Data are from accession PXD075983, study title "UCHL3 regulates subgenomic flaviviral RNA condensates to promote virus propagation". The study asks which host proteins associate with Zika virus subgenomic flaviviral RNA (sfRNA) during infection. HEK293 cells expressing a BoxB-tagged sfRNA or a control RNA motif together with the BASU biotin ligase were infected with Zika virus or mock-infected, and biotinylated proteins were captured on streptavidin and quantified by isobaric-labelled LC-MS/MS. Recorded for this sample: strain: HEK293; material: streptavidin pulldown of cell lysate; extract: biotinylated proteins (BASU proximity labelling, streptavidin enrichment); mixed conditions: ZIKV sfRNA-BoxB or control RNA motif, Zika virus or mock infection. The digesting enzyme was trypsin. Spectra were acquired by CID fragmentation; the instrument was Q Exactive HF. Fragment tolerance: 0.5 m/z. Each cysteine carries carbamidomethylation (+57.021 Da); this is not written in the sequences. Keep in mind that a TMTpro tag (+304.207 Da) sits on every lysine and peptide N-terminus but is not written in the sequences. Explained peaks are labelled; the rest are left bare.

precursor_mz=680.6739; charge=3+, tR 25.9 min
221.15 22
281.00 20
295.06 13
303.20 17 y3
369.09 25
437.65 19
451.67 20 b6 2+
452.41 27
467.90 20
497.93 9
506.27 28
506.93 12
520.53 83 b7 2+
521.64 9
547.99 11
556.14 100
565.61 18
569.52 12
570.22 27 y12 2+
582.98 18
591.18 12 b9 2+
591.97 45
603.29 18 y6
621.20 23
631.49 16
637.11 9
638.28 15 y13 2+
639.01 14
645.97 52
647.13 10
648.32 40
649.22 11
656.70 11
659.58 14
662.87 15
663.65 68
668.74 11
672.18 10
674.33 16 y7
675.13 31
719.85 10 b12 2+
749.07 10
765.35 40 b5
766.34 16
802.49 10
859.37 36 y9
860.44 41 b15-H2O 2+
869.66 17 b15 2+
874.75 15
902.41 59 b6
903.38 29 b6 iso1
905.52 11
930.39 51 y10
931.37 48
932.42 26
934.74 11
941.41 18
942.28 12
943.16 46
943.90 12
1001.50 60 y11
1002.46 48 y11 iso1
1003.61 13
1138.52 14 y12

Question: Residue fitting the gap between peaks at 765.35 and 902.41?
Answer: The interval measures 137.06 and matches histidine (H), residue mass 137.06.

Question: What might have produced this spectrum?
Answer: FGQGAHHAAGQAGNEAGR, probability 99%